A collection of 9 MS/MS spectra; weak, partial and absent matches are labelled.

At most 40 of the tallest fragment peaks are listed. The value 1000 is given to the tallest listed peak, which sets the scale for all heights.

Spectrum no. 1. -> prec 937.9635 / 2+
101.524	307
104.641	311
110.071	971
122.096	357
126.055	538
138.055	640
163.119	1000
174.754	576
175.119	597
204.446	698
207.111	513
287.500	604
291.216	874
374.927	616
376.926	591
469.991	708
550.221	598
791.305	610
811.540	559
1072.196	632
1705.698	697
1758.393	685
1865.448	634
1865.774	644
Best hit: unassigned

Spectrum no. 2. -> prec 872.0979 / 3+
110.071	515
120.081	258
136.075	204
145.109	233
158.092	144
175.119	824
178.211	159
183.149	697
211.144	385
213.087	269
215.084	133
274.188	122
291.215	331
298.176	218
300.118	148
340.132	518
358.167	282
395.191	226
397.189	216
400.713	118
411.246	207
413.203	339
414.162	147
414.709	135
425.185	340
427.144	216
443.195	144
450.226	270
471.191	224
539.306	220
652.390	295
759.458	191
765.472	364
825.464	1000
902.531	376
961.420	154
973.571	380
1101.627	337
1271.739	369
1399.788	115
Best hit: not identified

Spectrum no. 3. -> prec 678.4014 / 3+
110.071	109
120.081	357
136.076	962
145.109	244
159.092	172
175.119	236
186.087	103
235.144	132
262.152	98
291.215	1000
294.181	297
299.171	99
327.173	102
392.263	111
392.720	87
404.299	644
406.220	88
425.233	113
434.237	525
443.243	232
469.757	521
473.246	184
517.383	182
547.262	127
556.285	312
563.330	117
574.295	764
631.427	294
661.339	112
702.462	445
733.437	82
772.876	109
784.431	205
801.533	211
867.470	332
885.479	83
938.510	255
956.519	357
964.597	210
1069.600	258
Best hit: (+144.10)-VSVK(+144.10)VDTTPGEDLIK(+144.10)
Assignment confidence: 0.40
Not ruled out: (+144.10)-ITK(+144.10)YLGIINM(+15.99)FFIR (0.20)
The evidence is split between these peptides.
What each peak is (top candidate): y1 = 291.215, y2 = 404.299, cleaved tag = 145.109, y3 = 517.383

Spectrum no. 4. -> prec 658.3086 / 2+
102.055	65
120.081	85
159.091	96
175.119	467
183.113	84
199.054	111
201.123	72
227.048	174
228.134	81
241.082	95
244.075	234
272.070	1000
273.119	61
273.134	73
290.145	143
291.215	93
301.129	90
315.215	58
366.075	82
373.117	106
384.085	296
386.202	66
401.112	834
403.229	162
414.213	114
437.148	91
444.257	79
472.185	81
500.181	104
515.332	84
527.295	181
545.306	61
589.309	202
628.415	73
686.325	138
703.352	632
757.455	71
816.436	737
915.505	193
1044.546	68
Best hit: not identified

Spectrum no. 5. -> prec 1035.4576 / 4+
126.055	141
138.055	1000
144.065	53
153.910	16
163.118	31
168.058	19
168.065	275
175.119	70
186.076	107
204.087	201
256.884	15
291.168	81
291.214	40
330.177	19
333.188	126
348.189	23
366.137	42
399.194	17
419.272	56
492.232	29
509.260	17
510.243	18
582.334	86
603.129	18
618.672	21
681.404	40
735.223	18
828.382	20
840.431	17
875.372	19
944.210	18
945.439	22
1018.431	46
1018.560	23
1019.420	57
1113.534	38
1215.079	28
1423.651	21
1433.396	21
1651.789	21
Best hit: no peptide assigned

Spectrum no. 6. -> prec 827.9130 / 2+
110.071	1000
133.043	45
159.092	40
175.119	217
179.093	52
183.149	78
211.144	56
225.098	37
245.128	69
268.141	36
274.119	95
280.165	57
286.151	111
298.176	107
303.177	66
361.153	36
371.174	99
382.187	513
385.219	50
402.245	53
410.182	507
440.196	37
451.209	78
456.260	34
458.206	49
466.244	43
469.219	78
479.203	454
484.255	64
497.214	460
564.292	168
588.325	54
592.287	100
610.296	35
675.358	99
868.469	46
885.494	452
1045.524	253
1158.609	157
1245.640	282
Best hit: not identified

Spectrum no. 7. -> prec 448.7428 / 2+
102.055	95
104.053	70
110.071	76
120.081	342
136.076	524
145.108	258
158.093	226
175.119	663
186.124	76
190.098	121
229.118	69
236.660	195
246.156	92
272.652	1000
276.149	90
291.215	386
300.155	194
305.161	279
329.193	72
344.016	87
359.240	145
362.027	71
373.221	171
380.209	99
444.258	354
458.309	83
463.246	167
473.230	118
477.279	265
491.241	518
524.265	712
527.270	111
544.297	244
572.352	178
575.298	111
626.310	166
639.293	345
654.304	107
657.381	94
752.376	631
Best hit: no confident match

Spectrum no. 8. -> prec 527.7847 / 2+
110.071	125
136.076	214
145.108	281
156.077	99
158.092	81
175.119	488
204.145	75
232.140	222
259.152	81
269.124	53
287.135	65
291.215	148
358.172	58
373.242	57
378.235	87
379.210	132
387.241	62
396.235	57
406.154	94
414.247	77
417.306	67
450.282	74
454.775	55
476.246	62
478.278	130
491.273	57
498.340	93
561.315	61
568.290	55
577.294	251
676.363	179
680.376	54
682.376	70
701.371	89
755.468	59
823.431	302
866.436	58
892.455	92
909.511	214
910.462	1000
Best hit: unidentified

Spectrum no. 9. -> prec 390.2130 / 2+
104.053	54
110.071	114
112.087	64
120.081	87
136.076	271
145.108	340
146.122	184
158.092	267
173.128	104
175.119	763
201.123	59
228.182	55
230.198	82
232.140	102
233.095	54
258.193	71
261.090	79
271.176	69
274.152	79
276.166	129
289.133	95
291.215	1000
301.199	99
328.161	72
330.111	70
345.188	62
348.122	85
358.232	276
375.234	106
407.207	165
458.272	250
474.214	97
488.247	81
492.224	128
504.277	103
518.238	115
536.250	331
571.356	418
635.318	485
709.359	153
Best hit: unidentified

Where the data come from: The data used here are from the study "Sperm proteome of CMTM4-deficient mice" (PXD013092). The sample analysed here came from Mus musculus. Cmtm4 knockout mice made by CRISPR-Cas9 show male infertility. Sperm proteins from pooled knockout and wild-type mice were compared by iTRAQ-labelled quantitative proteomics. Digested with trypsin. These spectra were measured on Q Exactive.